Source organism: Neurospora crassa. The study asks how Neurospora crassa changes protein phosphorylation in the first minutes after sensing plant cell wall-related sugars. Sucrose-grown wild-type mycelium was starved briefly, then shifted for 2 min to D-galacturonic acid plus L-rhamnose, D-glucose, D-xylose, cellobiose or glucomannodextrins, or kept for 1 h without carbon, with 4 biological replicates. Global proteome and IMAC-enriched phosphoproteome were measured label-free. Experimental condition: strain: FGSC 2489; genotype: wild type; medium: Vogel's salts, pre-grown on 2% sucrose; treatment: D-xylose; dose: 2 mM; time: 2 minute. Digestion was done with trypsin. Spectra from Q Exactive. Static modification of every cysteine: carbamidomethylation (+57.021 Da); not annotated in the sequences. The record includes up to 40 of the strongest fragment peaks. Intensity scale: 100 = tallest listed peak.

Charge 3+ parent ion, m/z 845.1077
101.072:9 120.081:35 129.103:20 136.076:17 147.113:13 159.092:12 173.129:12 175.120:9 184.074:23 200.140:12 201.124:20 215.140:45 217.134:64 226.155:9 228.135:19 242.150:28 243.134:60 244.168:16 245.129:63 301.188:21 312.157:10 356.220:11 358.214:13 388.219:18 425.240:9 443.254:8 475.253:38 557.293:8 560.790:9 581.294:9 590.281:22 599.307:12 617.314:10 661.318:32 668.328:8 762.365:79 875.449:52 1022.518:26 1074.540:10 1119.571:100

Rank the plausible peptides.
IELSSSLQTDINLPFITADSSGPK (near certain)

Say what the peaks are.
1119.571 = y11, 762.365 = y8, 217.134 = internal PF-28, 245.129 = internal PF, 243.134 = b2, 875.449 = y9, 215.140 = a2, 475.253 = y5, 120.081 = immonium F, 661.318 = y7, 242.150 = internal LQ, 1022.518 = y10, 590.281 = y6, 301.188 = y3, 201.124 = internal LS, 129.103 = y1-18, 228.135 = internal IN, 388.219 = y4, 244.168 = y2, 147.113 = y1, 358.214 = internal LPF, 599.307 = b6-18, 200.140 = internal IN-28, 173.129 = internal LS-28, 356.220 = b3, 617.314 = b6, 1074.540 = b10, 425.240 = b4-18, 226.155 = y2-18, 101.072 = immonium Q, 443.254 = b4

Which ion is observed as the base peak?
mz=1119.571; ion=y11; description=the last 11 residues (PFITADSSGPK), charge 1+

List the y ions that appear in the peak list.
y1, y2, y3, y4, y5, y6, y7, y8, y9, y10 and y11.

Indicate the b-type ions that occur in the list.
b2, b3, b4, b6 and b10.